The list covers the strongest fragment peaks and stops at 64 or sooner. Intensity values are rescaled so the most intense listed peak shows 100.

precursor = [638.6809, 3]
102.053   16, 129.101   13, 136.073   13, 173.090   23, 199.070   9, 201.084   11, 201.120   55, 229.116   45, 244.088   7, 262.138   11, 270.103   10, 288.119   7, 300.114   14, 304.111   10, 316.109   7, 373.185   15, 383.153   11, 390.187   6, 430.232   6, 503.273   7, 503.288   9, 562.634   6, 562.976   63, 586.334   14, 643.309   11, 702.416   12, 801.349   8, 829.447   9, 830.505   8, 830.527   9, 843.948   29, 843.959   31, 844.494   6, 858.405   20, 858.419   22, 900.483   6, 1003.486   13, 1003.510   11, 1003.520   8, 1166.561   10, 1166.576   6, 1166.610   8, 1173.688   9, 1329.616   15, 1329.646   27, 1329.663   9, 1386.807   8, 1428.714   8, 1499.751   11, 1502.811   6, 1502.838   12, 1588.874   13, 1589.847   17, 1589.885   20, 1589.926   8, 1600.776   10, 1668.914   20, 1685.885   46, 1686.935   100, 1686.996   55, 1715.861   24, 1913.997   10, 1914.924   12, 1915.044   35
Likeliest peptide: VEPSDTIENVKAKIQDK (confident)
Modifications: none
Elemental formula: C82H140N22O30
Theoretical neutral mass: 1913.0106 Da
Mass error: +5.4 ppm
Bonds covered: 8 of 16
Precursor neutral mass: 1913.021 Da
Order not fixed by the main ion series: V1-E2, S4-D5, T6-V10, A12-K13, D16-K17
Explained peaks:
immonium E 102.053
y1-H2O 129.101
a2 201.120
b2 229.116
y2 262.138
internal PSD 300.114
internal SDT 304.111
y3-NH3 373.185
y3 390.187
y4 503.288
y15+++ 562.634
y6 702.416
y7 830.505
y12 1386.807
y14 1588.874
y14 isotope 1589.885
y15-NH3 1668.914
y15 1685.885
parent 1913.997

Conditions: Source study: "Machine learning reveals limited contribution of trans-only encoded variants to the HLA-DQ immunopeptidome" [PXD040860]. Taxonomy: Homo sapiens. HLA-DQ affinity purification with SPVL3 antibody from cell pellets, acid elution, offline C18 RP-HPLC fractionation at pH 2 (2-min fractions), with iRT peptides added; nanoLC C18 gradient, TripleTOF 5600, positive mode IDA with CID. Sample conditions: run type: fraction series; strain: IHW09060; material: HLA-homozygous B lymphoblastoid cells; medium: RPMI with 15% fetal bovine serum and sodium pyruvate; extract: HLA-DQ-bound peptides (SPVL3 antibody affinity eluate); fraction: RP-HPLC fraction 19. Which protease was used? None; the peptides were measured undigested. Recorded on TripleTOF 5600.